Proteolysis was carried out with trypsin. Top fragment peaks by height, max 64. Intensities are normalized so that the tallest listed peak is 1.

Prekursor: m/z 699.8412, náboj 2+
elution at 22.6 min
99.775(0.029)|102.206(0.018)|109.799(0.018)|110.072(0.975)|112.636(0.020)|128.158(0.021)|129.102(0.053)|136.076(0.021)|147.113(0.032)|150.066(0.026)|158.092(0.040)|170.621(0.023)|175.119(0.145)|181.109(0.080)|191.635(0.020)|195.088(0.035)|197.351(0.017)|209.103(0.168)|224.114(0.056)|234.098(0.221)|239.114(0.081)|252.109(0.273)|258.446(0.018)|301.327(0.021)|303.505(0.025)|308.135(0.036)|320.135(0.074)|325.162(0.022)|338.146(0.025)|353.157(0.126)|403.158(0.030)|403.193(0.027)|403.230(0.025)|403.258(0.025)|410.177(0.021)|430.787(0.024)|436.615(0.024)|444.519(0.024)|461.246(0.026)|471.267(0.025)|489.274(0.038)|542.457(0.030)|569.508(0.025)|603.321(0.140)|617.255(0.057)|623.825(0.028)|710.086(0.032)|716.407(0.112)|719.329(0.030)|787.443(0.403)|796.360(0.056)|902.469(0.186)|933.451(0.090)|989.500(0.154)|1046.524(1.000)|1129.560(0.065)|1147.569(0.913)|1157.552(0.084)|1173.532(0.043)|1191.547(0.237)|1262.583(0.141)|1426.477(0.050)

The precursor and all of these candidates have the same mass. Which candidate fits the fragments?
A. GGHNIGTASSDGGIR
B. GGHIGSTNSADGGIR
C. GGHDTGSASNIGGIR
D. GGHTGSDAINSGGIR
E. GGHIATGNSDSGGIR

Candidate D, GGHTGSDAINSGGIR. Matches among the b and y ions: 3 for A, 3 for B, 5 for C, 13 for D and 5 for E.

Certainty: high
Fragment assignments: 110.072: immonium H; 158.092: y1-NH3+; 175.119: y1+; 195.088: internal GH; 224.114: a3+; 234.098: b3-H2O+; 239.114: internal HT; 252.109: b3+; 325.162: a4+; 353.157: b4+; 410.177: b5+; 471.267: y5-H2O+; 489.274: y5+; 603.321: y6+; 716.407: y7+; 787.443: y8+; 796.360: b9+; 902.469: y9+; 989.500: y10+; 1046.524: y11+; 1129.560: y12-H2O+; 1147.569: y12+
Probably mixed in: HAETELEEAQSR (2+, m/z 700.33): 209.103: b2+; 338.146: b3+; 461.246: y4+; 719.329: y6+; 1191.547: y10+; 1262.583: y11+